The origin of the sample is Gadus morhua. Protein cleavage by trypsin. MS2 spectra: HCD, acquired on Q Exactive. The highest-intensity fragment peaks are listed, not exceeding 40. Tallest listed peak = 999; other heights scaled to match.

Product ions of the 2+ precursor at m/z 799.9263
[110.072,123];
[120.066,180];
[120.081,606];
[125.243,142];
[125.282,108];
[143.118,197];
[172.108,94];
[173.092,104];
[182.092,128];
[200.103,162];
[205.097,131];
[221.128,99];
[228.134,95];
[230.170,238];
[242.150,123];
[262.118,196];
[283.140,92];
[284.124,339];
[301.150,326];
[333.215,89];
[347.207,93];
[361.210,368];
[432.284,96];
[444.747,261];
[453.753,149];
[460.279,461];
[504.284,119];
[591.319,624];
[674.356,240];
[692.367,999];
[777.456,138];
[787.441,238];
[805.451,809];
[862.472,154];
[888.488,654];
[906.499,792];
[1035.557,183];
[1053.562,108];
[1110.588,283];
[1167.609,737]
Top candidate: [TMT6plex]-MVMTLTFGGIQAT
Confidence: confident, 99%
Not ruled out: n/a
Modifications: a TMT 6/10/11-plex tag on the N-terminus | Elemental formula: C68[13C]4H120N15[15N]O20S2 | Mass error: -1.9 ppm | Matched intensity: 82% | Bonds covered: 10 of 12 | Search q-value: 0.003 | From protein: Cellular retinoic acid-binding protein 1 (fabp7a, A0A8C5F734) | Species: Gadus morhua | Stretches of unproven order: I10-A12
Fragment assignments:
120.066 y1
361.210 b1
460.279 b2
591.319 b3
692.367 b4
805.451 b5
906.499 b6
1053.562 b7
1110.588 b8
1167.609 b9
173.092 y2-H2O
301.150 y3-H2O
674.356 b4-H2O
787.441 b5-H2O
888.488 b6-H2O
1035.557 b7-H2O
333.215 a1
432.284 a2
777.456 a5
172.108 int. QA-CO
200.103 int. QA
205.097 int. FG
228.134 int. GGI
242.150 int. IQ
262.118 int. FGG
120.081 imm(F)
230.170 whole tag